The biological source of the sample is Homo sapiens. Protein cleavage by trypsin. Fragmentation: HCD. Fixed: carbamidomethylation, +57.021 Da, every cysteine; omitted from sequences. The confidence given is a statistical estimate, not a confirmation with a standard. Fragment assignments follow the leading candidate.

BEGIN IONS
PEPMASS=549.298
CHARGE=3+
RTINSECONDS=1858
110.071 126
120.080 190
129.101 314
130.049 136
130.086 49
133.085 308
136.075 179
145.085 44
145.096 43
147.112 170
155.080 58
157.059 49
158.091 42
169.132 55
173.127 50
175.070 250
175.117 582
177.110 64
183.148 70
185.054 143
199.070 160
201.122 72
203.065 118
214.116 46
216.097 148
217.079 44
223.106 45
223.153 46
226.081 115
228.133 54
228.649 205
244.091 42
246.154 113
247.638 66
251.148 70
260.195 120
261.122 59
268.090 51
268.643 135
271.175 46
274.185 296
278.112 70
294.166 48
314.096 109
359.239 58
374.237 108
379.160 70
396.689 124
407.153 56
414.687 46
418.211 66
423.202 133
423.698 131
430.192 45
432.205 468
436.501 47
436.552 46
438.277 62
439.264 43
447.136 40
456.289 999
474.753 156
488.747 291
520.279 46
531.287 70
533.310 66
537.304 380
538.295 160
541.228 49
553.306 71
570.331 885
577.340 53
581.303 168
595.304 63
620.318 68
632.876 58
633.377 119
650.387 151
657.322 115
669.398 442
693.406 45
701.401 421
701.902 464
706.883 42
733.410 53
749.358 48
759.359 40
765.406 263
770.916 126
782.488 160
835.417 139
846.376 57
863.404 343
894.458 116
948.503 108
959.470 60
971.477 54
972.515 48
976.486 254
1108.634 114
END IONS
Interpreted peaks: 110.071 (imm H), 158.091 (y1-NH3), 175.117 (y1), 214.116 (internal-VN), 216.097 (a2), 226.081 (b2-H2O), 228.649 (y4²⁺), 244.091 (b2), 246.154 (y2), 294.166 (internal-HR), 359.239 (y3), 396.689 (b7²⁺), 423.202 (b8-H2O²⁺), 423.698 (b8-NH3²⁺), 432.205 (b8²⁺), 438.277 (y4-H2O), 439.264 (y4-NH3), 456.289 (y4), 488.747 (b9²⁺), 553.306 (y5-NH3), 570.331 (y5), 595.304 (b11²⁺), 632.876 (y12²⁺), 633.377 (y12²⁺ isotope), 669.398 (y6), 701.401 (y13²⁺), 701.902 (y13²⁺ isotope), 782.488 (y7), 846.376 (b8-NH3), 863.404 (b8), 959.470 (b9-NH3), 976.486 (b9), 1108.634 (y11)
Leading candidate: NEHRPASALVNPLAR as its M+1 isotope
Confidence: 90%
Also possible: none
Formula: C70H117N25O21 | Calculated mass: 1643.8856 Da | Matched intensity: 52% | Backbone bonds with an ion: 11 of 14 | Protein's organism: Homo sapiens